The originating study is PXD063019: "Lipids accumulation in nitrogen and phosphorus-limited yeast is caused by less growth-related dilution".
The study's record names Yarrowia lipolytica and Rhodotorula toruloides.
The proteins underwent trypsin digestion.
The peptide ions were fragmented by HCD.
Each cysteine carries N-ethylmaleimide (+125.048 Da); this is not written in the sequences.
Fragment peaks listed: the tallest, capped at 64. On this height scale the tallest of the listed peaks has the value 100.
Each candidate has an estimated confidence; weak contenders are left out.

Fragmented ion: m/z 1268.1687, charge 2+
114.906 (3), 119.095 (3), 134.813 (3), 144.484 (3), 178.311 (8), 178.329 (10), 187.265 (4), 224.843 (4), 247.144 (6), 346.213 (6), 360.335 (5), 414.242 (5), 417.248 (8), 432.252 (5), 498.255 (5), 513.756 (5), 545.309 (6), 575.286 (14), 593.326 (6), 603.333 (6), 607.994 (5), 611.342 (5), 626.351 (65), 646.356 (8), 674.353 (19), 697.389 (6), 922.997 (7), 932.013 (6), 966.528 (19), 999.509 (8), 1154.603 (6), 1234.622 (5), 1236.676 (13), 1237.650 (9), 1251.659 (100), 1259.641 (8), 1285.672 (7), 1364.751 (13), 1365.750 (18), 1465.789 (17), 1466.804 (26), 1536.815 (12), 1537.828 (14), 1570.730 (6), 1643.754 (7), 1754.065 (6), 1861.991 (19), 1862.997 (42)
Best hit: FVVAAGEPDLATLPSTPATAPPSPTK
Estimated probability: 99%
Lower-ranked matches: none found
Monoisotopic mass: 2534.3268 Da | Mass error: -1.6 ppm | Share of listed intensity explained: 66% | Bonds covered: 13 of 25 | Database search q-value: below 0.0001 | Peptide ends: one end was not made by the enzyme
Ions assigned:
247.144: b2
346.213: b3
417.248: b4
498.255: internal PDLAT
545.309: b6
611.342: internal PDLATL
626.351: y6
646.356: a7
674.353: b7
697.389: y7
966.528: y10
999.509: b10
1154.603: y12
1234.622: y13-NH3
1251.659: y13
1364.751: y14
1365.750: y14 iso1
1465.789: y15
1466.804: y15 iso1
1536.815: y16
1537.828: y16 iso1
1861.991: y19